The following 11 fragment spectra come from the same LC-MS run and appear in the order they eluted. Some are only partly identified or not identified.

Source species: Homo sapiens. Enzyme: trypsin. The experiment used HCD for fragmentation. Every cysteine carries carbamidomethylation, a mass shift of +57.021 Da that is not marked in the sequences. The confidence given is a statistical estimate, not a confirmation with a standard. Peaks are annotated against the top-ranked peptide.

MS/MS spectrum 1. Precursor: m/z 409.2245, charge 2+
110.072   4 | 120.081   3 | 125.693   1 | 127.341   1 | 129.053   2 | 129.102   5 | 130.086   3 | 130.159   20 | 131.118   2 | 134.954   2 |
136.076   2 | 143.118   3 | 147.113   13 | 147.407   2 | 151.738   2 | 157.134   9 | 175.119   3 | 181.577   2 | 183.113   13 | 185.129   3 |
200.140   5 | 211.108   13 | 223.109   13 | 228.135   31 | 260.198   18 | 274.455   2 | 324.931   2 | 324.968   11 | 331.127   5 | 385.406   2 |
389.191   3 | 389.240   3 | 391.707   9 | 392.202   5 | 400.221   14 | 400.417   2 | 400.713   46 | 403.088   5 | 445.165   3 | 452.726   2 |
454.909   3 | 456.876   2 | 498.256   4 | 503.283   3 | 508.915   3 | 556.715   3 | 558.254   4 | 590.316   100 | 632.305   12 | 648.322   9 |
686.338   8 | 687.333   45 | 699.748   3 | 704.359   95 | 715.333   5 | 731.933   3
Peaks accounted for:
147.11: y1 +K
260.20: y2 +L
389.24: y3 +E
503.28: y4 +N
590.32: y5 +S
704.36: y6 +N
228.14: b2 +LN
558.25: b5 +SNE
129.10: y1-H2O
130.09: y1-NH3
687.33: y6-NH3
211.11: b2-NH3
200.14: a2
400.22: parent-H2O 2+
400.71: parent-NH3 2+
331.13: internal SNE
Top hit: LNSNELK (99%)
Precursor mass error: +0.4 ppm; Neutral mass: 816.434 Da; Stretches of unproven order: none

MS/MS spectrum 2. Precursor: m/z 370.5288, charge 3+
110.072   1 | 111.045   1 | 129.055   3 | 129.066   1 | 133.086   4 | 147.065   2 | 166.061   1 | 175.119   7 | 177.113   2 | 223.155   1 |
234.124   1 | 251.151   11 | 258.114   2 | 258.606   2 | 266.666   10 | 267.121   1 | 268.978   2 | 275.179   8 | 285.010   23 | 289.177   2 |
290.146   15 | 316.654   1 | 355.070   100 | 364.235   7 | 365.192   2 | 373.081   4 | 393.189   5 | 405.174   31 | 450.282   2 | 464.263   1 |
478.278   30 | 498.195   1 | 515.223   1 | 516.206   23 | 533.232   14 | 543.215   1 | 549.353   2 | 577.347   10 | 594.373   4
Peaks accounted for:
175.12: y1 +R
290.15: y2 +D
405.17: y3 +D
533.23: y4 +Q
267.12: y4 2+
316.65: y5 2+ +V
251.15: b2 +LH
364.24: b3 +L
478.28: b4 +N
577.35: b5 +V
289.18: b5 2+
515.22: y4-H2O
516.21: y4-NH3
258.11: y4-H2O 2+
258.61: y4-NH3 2+
223.16: a2
450.28: a4
549.35: a5
365.19: internal HLN
464.26: internal HLNV
110.07: Imm-H
Top hit: LHLNVQDDR (99%)
Precursor mass error: +1.8 ppm; Neutral mass: 1108.565 Da; Stretches of unproven order: L1-H2

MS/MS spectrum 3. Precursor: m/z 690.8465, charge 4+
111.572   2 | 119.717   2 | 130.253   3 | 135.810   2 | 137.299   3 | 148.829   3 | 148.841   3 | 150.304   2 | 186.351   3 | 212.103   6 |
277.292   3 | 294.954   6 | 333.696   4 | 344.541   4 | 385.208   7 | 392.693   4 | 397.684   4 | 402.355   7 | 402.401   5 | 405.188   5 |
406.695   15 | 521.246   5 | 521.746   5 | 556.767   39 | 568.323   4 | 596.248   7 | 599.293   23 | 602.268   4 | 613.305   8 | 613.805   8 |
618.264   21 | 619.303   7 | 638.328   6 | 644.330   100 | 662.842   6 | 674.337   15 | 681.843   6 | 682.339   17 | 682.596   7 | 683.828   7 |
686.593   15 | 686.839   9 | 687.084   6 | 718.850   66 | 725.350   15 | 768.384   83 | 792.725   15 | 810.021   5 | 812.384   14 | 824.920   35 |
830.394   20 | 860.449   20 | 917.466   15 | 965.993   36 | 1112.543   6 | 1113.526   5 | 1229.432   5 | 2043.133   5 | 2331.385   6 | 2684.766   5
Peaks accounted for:
619.30: y12 2+
718.85: y14 2+ +AQ
768.38: y15 2+ +V
824.92: y16 2+ +L
860.45: y17 2+ +A
917.47: y18 2+ +N
965.99: y19 2+ +P
644.33: y19 3+
792.73: y24 3+
385.21: b4
830.39: b9
1112.54: b12 +PNA
725.35: b8-H2O
812.38: b9-H2O
686.59: parent-NH3 4+
212.10: internal PN
686.84: parent-NH3 4+ 13C
687.08: parent-NH3 4+ 13C2
Top hit: PTVSPSSSSPNALVAQGSHSSTNSPVHK (90%)
Precursor mass error: +3.4 ppm; Neutral mass: 2759.357 Da; Stretches of unproven order: P1-S4, P5-S9, A15-Q16, G17-K28

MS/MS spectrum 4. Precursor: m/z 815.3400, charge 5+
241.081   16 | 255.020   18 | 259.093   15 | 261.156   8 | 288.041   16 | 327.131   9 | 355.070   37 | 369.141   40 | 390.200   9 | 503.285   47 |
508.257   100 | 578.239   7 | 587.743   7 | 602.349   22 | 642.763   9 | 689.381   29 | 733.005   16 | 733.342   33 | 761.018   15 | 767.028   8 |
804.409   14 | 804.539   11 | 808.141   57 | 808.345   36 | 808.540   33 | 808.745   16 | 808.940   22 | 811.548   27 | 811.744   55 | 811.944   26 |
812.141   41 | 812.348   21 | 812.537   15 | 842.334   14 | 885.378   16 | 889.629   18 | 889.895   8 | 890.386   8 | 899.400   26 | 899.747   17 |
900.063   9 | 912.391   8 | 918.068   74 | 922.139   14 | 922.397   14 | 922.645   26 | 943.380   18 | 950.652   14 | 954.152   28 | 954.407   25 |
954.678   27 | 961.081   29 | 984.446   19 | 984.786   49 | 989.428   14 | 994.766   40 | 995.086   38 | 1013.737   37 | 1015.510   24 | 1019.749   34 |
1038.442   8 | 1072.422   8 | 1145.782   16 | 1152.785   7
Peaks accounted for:
261.16: y2 +NK
390.20: y3 +E
503.29: y4 +L
602.35: y5 +V
689.38: y6 +S
804.41: y7 +D
1015.51: y9 +PN
508.26: y9 2+
899.40: y23 3+
995.09: y26 3+ +TEG
259.09: b2 +EE
241.08: b2-H2O
369.14: b3-H2O
943.38: b8-H2O
1072.42: b9-H2O
587.74: b10-NH3 2+
811.74: parent-H2O 5+
811.94: parent-NH3 5+
327.13: internal PND
812.14: parent-NH3 5+ 13C
812.35: parent-NH3 5+ 13C2
Top hit: EEQMKEGEETEGSEEDDKEN[Deamidated]DKTEEMPNDSVLENK (65%) or EEQMKEGEETEGSEEDDKENDKTEEMPNDSVLENK with an M+1 precursor (25%)
Neutral mass: 4071.664 Da

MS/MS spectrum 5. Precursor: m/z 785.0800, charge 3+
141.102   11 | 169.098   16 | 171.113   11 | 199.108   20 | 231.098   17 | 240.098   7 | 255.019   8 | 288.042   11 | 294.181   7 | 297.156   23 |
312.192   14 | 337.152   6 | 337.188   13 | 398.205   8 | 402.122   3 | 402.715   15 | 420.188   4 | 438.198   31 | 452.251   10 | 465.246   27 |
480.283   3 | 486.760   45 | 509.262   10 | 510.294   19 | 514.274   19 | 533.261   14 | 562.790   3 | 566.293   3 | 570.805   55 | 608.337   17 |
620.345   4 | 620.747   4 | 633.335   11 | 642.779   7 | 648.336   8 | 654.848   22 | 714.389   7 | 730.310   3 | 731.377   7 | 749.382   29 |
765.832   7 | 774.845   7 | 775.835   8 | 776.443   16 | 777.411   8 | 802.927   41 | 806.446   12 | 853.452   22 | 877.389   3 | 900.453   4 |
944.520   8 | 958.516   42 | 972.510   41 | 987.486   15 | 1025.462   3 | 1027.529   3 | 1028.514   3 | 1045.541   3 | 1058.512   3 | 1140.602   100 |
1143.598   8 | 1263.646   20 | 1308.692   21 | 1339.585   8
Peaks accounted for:
402.72: y8 2+
972.51: y10 +PA
486.76: y10 2+
1140.60: y12 +PA
570.81: y12 2+
1308.69: y14 +PA
654.85: y14 2+
802.93: y17 2+ +PAQ
853.45: y18 2+ +T
958.52: y20 2+ +PL
240.10: b2 +[Gln->pyro-Glu]-QQ
337.15: b3 +P
438.20: b4 +T
648.34: b6 +PL
749.38: b7 +T
1045.54: b10 +PAQ
420.19: b4-H2O
731.38: b7-H2O
900.45: b9-NH3
1027.53: b10-H2O
1028.51: b10-NH3
620.35: a6
141.10: internal PA-CO
169.10: internal PA
171.11: internal PT-CO
199.11: internal PT
294.18: internal TPL-H2O
297.16: internal PAQ
312.19: internal TPL
337.19: internal PAPA
398.21: internal TPAQ
465.25: internal PAQPA
480.28: internal PLTPA
510.29: internal PTPLT
608.34: internal PLTPAQ
Top hit: [Gln->pyro-Glu]-QQPTPLTPAQPAPAPAPATTTGTR (90%)
Precursor mass error: +4.6 ppm; Neutral mass: 2352.218 Da; Stretches of unproven order: Q1-Q2, P5-L6, P8-Q10, P11-A12, P13-A14, P15-A16, P17-R24

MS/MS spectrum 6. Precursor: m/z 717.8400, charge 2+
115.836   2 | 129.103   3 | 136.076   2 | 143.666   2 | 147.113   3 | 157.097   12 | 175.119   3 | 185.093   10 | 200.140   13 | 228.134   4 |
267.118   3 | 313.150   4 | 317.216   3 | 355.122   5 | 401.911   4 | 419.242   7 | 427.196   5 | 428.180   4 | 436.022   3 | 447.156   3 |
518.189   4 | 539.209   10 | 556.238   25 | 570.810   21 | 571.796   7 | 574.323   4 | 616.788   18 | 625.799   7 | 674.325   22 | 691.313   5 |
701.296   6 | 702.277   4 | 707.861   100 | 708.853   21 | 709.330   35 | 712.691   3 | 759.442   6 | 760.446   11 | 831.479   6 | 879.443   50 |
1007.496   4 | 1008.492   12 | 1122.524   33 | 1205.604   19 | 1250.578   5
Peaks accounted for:
175.12: y1 +R
419.24: y3 +LM
879.44: y7
1008.49: y8 +Q[Deamidated]
1122.52: y9 +N
1250.58: y10 +Q
625.80: y10 2+
674.33: y11 2+ +P
185.09: b2 +SP
313.15: b3 +Q
427.20: b4 +N
556.24: b5 +Q[Deamidated]
616.79: y10-H2O 2+
539.21: b5-NH3
701.30: b6-H2O
702.28: b6-NH3
157.10: a2
709.33: parent-NH3 2+
136.08: Imm-Y
Top hit: SPQNQ[Deamidated]YPAELMR (60%) or SPQN[Deamidated]QYPAELMR (35%)
The doubt is over which residue is modified.
Neutral mass: 1433.665 Da

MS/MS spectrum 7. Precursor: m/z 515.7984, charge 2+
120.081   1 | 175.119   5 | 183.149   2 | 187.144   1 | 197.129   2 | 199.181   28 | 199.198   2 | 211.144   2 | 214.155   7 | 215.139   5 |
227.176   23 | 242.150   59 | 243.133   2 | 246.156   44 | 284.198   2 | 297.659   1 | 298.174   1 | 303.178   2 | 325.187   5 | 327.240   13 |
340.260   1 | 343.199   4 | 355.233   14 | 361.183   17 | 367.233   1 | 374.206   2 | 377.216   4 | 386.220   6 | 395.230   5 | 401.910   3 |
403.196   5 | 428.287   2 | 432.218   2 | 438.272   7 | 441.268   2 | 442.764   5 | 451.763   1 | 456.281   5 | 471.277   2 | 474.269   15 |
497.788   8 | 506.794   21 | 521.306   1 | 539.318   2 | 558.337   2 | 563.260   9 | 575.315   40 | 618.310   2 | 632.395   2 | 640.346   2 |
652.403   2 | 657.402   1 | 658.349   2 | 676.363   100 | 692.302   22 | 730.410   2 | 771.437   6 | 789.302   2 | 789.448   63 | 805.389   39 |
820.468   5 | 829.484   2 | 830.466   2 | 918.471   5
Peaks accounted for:
175.12: y1 +R
246.16: y2 +A
361.18: y3 +N[Deamidated]
474.27: y4 +L
575.32: y5 +T
676.36: y6 +T
789.45: y7 +L
395.23: y7 2+
242.15: b3 +AGI
355.23: b4 +L
456.28: b5 +T
658.35: y6-H2O
771.44: y7-H2O
386.22: y7-H2O 2+
442.76: y8-H2O 2+
471.28: y9-H2O 2+
438.27: b5-H2O
539.32: b6-H2O
652.40: b7-H2O
214.16: a3
327.24: a4
428.29: a5
506.79: parent-H2O 2+
187.14: internal LT-CO
197.13: internal LT-H2O
199.18: internal IL-CO
215.14: internal LT
227.18: internal IL
284.20: internal GIL
Top hit: AGILTTLN[Deamidated]AR (99%)
Precursor mass error: +0.4 ppm; Neutral mass: 1029.582 Da; Stretches of unproven order: A1-I3

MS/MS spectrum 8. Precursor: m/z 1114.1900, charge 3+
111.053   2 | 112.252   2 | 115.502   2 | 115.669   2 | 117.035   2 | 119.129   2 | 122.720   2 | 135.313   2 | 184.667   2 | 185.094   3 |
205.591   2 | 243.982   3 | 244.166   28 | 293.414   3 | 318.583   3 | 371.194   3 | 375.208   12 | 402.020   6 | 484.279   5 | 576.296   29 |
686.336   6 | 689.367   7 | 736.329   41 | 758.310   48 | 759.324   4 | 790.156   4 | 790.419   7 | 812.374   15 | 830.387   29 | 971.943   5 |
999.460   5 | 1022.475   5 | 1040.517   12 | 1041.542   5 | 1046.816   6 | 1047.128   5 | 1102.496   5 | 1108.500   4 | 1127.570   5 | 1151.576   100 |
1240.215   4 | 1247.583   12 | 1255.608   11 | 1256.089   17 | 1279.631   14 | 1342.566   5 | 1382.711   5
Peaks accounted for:
244.17: y2 +PK
375.21: y3 +M
689.37: y6 +SQV
790.42: y7 +T
1151.58: y10 +PTY
576.30: y10 2+
1279.63: y11 +Q
999.46: y19 2+
1256.09: y24 2+
484.28: b5
686.34: b7 +SD
830.39: b9 +GS
1040.52: b11 +PL
1127.57: b12 +S
1247.58: y24-NH3 2+
812.37: b9-H2O
1108.50: parent-NH3 3+
185.09: internal SP
371.19: internal LDAA
Top hit: LLDAASDGSPLSESGGEN[Deamidated]GTTTQPTYTSQVMPK (65%) or LLDAASDGSPLSESGGENGTTTQPTYTSQVMPK with an M+1 precursor (25%)
The 1 Da shift has two readings: isotope or deamidation.
Neutral mass: 3339.548 Da

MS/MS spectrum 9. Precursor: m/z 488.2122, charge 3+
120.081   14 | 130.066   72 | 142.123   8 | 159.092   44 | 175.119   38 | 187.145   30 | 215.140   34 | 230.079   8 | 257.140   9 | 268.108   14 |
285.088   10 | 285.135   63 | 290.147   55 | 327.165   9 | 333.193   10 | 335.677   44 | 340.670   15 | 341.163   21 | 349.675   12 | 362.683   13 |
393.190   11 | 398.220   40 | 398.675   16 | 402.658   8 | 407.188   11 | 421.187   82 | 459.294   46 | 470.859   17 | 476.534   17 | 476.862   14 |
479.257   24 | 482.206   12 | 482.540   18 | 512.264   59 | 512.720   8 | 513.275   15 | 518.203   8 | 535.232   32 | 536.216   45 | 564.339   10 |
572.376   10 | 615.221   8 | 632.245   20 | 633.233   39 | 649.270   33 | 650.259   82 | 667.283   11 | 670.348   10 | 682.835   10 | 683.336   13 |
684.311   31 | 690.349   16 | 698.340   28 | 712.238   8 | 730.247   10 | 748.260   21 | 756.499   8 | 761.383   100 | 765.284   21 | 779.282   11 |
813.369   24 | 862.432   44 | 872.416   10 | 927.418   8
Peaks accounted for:
175.12: y1 +R
290.15: y2 +D
421.19: y3 +M
536.22: y4 +N[Deamidated]
650.26: y5 +N
765.28: y6 +D
285.14: b2 +FH
398.22: b3 +I
512.26: b4 +N
698.34: b5 +W
349.68: b5 2+
813.37: b6 +D
407.19: b6 2+
927.42: b7 +N
518.20: y4-H2O
632.25: y5-H2O
633.23: y5-NH3
748.26: y6-NH3
649.27: y10-H2O 2+
340.67: b5-H2O 2+
341.16: b5-NH3 2+
398.68: b6-NH3 2+
512.72: b8-H2O 2+
257.14: a2
670.35: a5
482.21: parent-H2O 3+
482.54: parent-NH3 3+
230.08: internal DN
120.08: Imm-F
159.09: Imm-W
Top hit: FHINWDNN[Deamidated]MDR (80%) or FHINWDN[Deamidated]NMDR (20%)
The doubt is over which residue is modified.
Neutral mass: 1461.615 Da

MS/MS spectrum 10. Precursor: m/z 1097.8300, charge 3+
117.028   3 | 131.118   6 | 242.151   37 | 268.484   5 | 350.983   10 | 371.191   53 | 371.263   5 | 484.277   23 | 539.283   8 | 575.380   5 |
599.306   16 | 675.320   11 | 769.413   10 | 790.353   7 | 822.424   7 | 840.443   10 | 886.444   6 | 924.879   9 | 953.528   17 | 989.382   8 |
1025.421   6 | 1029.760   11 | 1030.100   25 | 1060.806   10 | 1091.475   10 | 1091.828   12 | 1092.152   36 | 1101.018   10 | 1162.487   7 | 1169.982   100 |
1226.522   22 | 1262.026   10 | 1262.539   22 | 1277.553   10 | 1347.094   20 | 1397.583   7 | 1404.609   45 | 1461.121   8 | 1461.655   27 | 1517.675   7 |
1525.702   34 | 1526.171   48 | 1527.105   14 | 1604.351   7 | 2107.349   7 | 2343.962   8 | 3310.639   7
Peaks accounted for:
675.32: y5
790.35: y6 +D
1091.48: y9 +SDV
1277.55: y11 +GE
1169.98: y20 2+
1226.52: y21 2+ +L
1262.03: y22 2+ +A
1347.09: y24 2+ +GL
1404.61: y25 2+ +N[Deamidated]
1461.12: y26 2+ +L
242.15: b2 +IQ
371.19: b3 +E
484.28: b4 +L
599.31: b5 +N[Deamidated]
769.41: b7 +GL
840.44: b8 +A
953.53: b9 +L
1101.02: b20 2+
822.42: b8-H2O
1091.83: parent-H2O 3+
1092.15: parent-NH3 3+
1262.54: y22 2+ 13C
Top hit: IQELN[Deamidated]GLALPQHEPNDEDGESDVDWQGER (90%)
Precursor mass error: +2.5 ppm; Neutral mass: 3290.468 Da; Stretches of unproven order: I1-Q2, G6-L7, P10-D18, G19-E20, S21-V23, W25-R29

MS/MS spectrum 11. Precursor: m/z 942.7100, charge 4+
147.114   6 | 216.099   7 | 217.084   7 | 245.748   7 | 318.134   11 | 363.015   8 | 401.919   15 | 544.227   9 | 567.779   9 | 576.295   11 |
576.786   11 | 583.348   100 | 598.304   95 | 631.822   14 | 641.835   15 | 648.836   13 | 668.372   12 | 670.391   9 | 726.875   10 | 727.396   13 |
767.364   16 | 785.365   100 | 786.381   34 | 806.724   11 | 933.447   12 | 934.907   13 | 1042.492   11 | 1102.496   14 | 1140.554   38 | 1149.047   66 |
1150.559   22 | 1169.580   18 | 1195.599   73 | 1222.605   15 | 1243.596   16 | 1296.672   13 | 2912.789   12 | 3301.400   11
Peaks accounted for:
147.11: y1 +K
583.35: y5
670.39: y6 +S
727.40: y7 +G
1195.60: y12
598.30: y12 2+
1296.67: y13 +T
648.84: y13 2+
1149.05: y22 2+
217.08: b2 +TD
318.13: b3 +T
785.37: b8
1169.58: b12
933.45: y18-NH3 2+
1140.55: y22-NH3 2+
767.36: b8-H2O
216.10: internal QS
544.23: internal PSTEE
Top hit: TDTPPSSVPTSVISTPSTEEIQSETPGDAQGSPPELK with an M+1 precursor (90%)
Neutral mass: 3766.811 Da (M+1 peak); Stretches of unproven order: T1-D2, P4-V8, P9-V12, I13-T15, P16-E24, P26-Q30, P33-L36